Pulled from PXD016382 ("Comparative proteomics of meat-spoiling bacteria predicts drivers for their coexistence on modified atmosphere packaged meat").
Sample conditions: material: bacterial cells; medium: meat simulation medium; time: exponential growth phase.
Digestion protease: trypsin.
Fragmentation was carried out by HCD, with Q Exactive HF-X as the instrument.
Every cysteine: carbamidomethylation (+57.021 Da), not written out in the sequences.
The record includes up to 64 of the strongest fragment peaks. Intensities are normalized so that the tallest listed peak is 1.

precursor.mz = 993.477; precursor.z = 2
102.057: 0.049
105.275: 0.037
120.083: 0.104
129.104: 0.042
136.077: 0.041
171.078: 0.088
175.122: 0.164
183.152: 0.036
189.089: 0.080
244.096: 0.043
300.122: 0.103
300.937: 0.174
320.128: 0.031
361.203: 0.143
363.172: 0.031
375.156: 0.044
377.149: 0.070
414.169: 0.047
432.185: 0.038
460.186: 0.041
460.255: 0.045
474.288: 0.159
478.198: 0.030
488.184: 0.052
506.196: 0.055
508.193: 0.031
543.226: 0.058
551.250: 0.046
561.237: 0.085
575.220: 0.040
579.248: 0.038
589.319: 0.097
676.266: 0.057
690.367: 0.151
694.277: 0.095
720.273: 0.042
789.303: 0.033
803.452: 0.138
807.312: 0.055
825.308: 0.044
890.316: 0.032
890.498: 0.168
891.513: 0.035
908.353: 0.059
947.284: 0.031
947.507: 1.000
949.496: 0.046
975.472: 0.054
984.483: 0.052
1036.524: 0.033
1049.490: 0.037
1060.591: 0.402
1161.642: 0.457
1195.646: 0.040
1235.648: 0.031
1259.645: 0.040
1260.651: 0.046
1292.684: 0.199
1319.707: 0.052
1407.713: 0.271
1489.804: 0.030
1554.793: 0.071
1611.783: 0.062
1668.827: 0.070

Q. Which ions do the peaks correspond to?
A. 102.057 [imm E] | 120.083 [imm F] | 171.078 [b2-H2O] | 175.122 [y1] | 189.089 [b2] | 244.096 [int. EGG] | 300.122 [b3-H2O] | 320.128 [int. GFD] | 361.203 [y2] | 375.156 [b4] | 377.149 [int. GGFD] | 414.169 [b5-H2O] | 474.288 [y3] | 551.250 [a6] | 561.237 [b6-H2O] | 579.248 [b6] | 589.319 [y4] | 676.266 [b7-H2O] | 690.367 [y5] | 694.277 [b7] | 803.452 [y6] | 807.312 [b8-H2O] | 908.353 [b9-H2O] | 947.507 [y8] | 984.483 [prec-H2O++] | 1060.591 [y9] | 1161.642 [y10] | 1292.684 [y11] | 1407.713 [y12] | 1554.793 [y13] | 1668.827 [y15]

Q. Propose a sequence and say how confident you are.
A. TSEGGFDMTIGSLTDLWR
Est. probability: 0.99
Close rivals: nothing close

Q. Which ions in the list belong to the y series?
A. y1, y2, y3, y4, y5, y6, y8, y9, y10, y11, y12, y13 and y15.

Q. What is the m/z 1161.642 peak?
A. m/z 1161.642 is due to y10, that is, the last 10 residues (TIGSLTDLWR), charge 1+.

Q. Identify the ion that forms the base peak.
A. Ion y8 is the peak at m/z 947.507: the last 8 residues (GSLTDLWR), charge 1+.

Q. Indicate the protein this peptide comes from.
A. FAD:protein FMN transferase (MX635_08750, A0AAW8RFT1, Carnobacterium divergens), residues 116 to 133 (other genes whose proteins hold it: 1).